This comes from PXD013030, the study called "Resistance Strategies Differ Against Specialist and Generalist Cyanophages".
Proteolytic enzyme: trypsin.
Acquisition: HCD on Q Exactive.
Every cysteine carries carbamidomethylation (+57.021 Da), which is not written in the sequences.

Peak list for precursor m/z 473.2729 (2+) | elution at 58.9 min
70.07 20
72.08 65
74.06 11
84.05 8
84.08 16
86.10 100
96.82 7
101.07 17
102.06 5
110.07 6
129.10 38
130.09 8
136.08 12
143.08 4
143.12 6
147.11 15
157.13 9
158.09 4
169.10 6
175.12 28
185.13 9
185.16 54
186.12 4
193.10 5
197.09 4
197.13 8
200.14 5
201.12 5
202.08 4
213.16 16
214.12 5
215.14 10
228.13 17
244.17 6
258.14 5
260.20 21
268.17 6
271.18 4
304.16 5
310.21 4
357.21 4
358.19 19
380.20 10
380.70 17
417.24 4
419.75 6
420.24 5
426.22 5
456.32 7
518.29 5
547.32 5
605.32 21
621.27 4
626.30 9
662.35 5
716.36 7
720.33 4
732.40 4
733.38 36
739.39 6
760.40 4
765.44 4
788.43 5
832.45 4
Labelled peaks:
175.12	y1
304.16	y2
417.24	y3
518.29	y4
605.32	y5
733.38	y6
832.45	y7
213.16	b2
158.09	y1-NH3
716.36	y6-NH3
358.19	y6-H2O++
185.16	a2
197.13	TL-H2O internal
200.14	VQ-CO internal
215.14	TL internal
228.13	VQ internal
72.08	Imm-V
74.06	Imm-T
84.05	Imm-Q-NH3
86.10	Imm-L/I
101.07	Imm-Q
Candidates, best first:
#1 LVQSTLQ(+0.98)R	very high, 99%
Monoisotopic mass: 944.5291 Da
Share of listed intensity explained: 57%
Bond coverage: 7 of 7
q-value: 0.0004
Precursor neutral mass: 944.531 Da
Order not fixed by the main ion series: none